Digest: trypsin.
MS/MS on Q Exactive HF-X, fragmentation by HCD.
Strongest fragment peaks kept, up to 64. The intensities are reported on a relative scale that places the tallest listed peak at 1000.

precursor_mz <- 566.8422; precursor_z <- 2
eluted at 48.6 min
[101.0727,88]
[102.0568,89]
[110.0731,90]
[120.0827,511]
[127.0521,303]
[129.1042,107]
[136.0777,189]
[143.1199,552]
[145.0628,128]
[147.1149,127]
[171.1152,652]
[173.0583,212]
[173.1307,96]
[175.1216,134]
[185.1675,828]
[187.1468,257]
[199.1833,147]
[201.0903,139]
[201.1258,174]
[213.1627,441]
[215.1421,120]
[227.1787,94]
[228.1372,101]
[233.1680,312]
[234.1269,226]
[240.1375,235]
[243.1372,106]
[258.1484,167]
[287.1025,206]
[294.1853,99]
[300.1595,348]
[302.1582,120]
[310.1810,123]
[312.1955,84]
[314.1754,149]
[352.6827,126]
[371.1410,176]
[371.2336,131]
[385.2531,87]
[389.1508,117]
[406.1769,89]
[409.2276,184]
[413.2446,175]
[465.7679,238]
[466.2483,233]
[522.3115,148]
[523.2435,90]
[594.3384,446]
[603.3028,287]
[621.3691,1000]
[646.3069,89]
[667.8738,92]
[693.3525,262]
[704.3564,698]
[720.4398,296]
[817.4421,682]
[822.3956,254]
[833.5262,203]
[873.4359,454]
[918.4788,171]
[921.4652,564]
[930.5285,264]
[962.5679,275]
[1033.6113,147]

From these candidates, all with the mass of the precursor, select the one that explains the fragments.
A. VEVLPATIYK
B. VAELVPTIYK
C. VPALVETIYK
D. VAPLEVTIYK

VAELVPTIYK (B). Counting the matched b and y ions gives 3 for A, 10 for B, 3 for C and 6 for D.

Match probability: 0.99
Explained peaks: y1 147.1149 | y2 310.1810 | y5 621.3691 | y6 720.4398 | y7 833.5262 | y8 962.5679 | y9 1033.6113 | b2 171.1152 | b3 300.1595 | b4 413.2446 | y1-H2O 129.1042 | a2 143.1199 | a4 385.2531 | int(PTI-H2O) 294.1853 | int(PTI) 312.1955 | int(AEL) 314.1754 | E immonium 102.0568 | Y immonium 136.0777
Looks chimeric with: VIVEGINMMK, 2+, precursor 567.32. Ions: b2 213.1627 | y4 523.2435 | y6 693.3525 | y7 822.3956 | y8 921.4652